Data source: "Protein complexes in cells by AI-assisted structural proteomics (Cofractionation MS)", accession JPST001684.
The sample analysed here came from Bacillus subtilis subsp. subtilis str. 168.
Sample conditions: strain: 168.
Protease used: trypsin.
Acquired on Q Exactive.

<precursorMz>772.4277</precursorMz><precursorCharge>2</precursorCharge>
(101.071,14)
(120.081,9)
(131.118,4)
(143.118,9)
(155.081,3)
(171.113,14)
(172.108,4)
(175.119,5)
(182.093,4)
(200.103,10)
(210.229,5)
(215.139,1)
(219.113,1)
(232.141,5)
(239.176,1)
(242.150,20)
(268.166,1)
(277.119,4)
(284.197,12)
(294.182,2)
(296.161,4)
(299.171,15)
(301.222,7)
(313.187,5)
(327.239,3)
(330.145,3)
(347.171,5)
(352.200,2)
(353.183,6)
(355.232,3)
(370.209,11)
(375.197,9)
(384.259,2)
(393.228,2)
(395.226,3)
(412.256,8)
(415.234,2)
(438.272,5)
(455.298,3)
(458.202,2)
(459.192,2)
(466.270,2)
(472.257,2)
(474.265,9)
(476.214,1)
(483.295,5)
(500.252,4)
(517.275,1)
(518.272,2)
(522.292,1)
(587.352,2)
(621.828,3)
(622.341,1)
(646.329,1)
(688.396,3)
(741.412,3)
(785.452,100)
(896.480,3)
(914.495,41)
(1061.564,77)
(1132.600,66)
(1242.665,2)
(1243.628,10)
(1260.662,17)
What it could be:
- LGIQAFEPTLVE(me)GR (good, 90%)
Modified residues: methylation on E12 | Explained intensity: 87% | Backbone bonds with an ion: 12 of 13 | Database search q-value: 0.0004 | From protein: DNA-directed RNA polymerase subunit beta' (rpoC, P37871) | Order not fixed by the main ion series: L1-G2
Fragment ions: 175.119 [y1], 232.141 [y2], 375.197 [y3], 474.265 [y4], 587.352 [y5], 688.396 [y6], 785.452 [y7], 393.228 [y7++], 914.495 [y8], 1061.564 [y9], 1132.600 [y10], 1260.662 [y11], 171.113 [b2], 284.197 [b3], 412.256 [b4], 483.295 [b5], 896.480 [y8-H2O], 1243.628 [y11-NH3], 621.828 [y11-H2O++], 395.226 [b4-NH3], 466.270 [b5-NH3], 143.118 [a2], 384.259 [a4], 455.298 [a5], 172.108 [int(QA-CO)], 200.103 [int(QA)], 215.139 [int(TL)], 219.113 [int(AF)], 242.150 [int(IQ)], 277.119 [int(FE)], 299.171 [int(GIQ)], 313.187 [int(IQA)], 347.171 [int(QAF)], 370.209 [int(GIQA)], 476.214 [int(QAFE)], 101.071 [immonium Q], 120.081 [immonium F]